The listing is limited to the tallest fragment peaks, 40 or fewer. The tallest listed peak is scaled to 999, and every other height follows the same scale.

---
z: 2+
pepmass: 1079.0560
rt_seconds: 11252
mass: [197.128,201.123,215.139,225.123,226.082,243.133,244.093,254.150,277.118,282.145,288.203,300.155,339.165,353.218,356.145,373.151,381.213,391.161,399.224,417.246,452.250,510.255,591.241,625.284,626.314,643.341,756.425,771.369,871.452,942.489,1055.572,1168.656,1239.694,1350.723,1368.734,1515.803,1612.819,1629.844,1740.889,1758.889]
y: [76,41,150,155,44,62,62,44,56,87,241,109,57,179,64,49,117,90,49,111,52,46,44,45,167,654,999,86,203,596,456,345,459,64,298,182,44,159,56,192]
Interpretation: EIGVENFEALIADIPEEIR 99%
Molecular formula: C96H153N23O33
Calculated monoisotopic mass: 2156.1001 Da
Precursor error: -1.2 ppm
Intensity explained: 92%
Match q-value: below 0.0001
Taxon: Chlorobaculum tepidum
Observed mass: 2156.097 Da
Residues the ladder does not order: E1-I2, P15-E16, I18-R19
Explained peaks: 288.203 [y2], 417.246 [y3], 643.341 [y5], 756.425 [y6], 871.452 [y7], 942.489 [y8], 1055.572 [y9], 1168.656 [y10], 1239.694 [y11], 1368.734 [y12], 1515.803 [y13], 1629.844 [y14], 1758.889 [y15], 243.133 [b2], 300.155 [b3], 399.224 [b4], 626.314 [y5-NH3], 1350.723 [y12-H2O], 1612.819 [y14-NH3], 225.123 [b2-H2O], 282.145 [b3-H2O], 381.213 [b4-H2O], 510.255 [b5-H2O], 625.284 [b6-NH3], 771.369 [b7-H2O], 215.139 [a2], 226.082 [int. EN-H2O], 244.093 [int. EN], 277.118 [int. FE], 356.145 [int. PEE], 373.151 [int. ENF-H2O], 391.161 [int. ENF]

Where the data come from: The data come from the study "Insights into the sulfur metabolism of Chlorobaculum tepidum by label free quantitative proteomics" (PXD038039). Sample from Chlorobaculum tepidum TLS. Recorded for this sample: material: whole cell lysate; time: 40 hours post incubation. The peptides result from digestion with trypsin. Precursors were fragmented using HCD.